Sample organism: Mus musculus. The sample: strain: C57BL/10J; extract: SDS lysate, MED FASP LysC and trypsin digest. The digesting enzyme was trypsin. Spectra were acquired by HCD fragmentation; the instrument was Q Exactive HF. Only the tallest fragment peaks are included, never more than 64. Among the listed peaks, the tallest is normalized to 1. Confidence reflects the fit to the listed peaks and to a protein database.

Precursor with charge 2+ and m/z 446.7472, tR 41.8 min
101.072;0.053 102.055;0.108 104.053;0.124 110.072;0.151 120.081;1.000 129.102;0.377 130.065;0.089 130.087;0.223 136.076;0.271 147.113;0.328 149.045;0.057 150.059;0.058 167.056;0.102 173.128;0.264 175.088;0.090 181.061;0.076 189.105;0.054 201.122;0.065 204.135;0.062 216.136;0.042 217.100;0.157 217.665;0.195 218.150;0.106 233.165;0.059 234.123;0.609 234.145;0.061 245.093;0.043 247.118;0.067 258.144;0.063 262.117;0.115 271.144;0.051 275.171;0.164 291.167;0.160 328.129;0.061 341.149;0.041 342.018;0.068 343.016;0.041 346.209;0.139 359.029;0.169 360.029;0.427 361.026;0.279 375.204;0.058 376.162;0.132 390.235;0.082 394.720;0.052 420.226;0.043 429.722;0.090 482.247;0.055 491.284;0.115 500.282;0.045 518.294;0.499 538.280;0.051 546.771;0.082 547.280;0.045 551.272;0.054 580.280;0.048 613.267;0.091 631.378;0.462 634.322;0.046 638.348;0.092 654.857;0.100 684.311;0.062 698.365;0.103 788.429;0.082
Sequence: NFLATAGAK
Match probability: 0.99
Mods: none | Chemical formula: C40H65N11O12 | Calculated monoisotopic mass: 891.4814 Da | Precursor mass error: -1.8 ppm | Explained intensity: 47% | Cleavages seen: 6 of 8 | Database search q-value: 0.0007 | From protein: Aconitate hydratase, mitochondrial (Aco2, Q99KI0) | Location: 152-160 | Organism: Mus musculus | Observed mass: 891.480 Da
Annotated peaks: {"immonium F": 120.081, "a2": 234.123, "y6": 518.294, "y7": 631.378, "y1-H2O": 129.102, "y1": 147.113, "y1-NH3": 130.087, "y3": 275.171, "y4": 346.209, "b2": 262.117, "y2": 218.150, "y2-NH3": 201.122, "y3-NH3": 258.144, "b3": 375.204, "y6-H2O": 500.282, "b2-NH3": 245.093}